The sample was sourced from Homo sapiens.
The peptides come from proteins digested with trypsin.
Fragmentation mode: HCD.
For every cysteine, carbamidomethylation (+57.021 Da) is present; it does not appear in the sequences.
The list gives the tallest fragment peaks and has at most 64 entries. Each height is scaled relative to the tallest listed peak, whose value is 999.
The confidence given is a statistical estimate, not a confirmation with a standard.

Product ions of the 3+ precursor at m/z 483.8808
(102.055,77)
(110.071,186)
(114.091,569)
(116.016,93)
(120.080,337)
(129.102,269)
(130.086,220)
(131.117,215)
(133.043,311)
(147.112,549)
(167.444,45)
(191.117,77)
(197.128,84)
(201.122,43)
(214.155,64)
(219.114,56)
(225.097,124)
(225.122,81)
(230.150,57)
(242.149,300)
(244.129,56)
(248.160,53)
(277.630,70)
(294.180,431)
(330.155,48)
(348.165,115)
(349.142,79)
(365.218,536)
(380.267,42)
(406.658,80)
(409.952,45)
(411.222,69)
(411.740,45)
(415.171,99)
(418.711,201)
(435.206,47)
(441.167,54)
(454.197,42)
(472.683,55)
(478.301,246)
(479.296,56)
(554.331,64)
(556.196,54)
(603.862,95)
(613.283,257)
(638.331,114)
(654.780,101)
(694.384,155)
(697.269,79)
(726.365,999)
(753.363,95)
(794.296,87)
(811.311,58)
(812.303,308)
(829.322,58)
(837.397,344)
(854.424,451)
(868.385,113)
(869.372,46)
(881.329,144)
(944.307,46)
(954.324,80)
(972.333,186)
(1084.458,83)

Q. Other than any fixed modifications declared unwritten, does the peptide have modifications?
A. Yes. Reportable: acetylation on the N-terminus.

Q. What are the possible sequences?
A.
#1 [Acetyl]-VSHSEDDCLAFK [secure, 99%]

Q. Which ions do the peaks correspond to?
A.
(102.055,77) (immonium E)
(110.071,186) (immonium H)
(114.091,569) (a1)
(116.016,93) (?)
(120.080,337) (immonium F)
(129.102,269) (y1-18)
(130.086,220) (y1-17)
(131.117,215) (?)
(133.043,311) (immonium C(cam))
(147.112,549) (y1)
(167.444,45) (?)
(191.117,77) (AF-28 internal)
(197.128,84) (?)
(201.122,43) (a2)
(214.155,64) (?)
(219.114,56) (AF internal)
(225.097,124) (SH internal)
(225.122,81) (?)
(230.150,57) (?)
(242.149,300) (?)
(244.129,56) (?)
(248.160,53) (?)
(277.630,70) (?)
(294.180,431) (y2)
(330.155,48) (?)
(348.165,115) (b3-18)
(349.142,79) (b6(2+))
(365.218,536) (y3)
(380.267,42) (?)
(406.658,80) (b7(2+))
(409.952,45) (?)
(411.222,69) (?)
(411.740,45) (?)
(415.171,99) (?)
(418.711,201) (?)
(435.206,47) (?)
(441.167,54) (?)
(454.197,42) (?)
(472.683,55) (?)
(478.301,246) (y4)
(479.296,56) (?)
(554.331,64) (?)
(556.196,54) (?)
(603.862,95) (?)
(613.283,257) (?)
(638.331,114) (y5)
(654.780,101) (y11(2+))
(694.384,155) (?)
(697.269,79) (?)
(726.365,999) (?)
(753.363,95) (y6)
(794.296,87) (b7-18)
(811.311,58) (?)
(812.303,308) (b7)
(829.322,58) (?)
(837.397,344) (?)
(854.424,451) (?)
(868.385,113) (y7)
(869.372,46) (?)
(881.329,144) (?)
(944.307,46) (?)
(954.324,80) (b8-18)
(972.333,186) (b8)
(1084.458,83) (y9)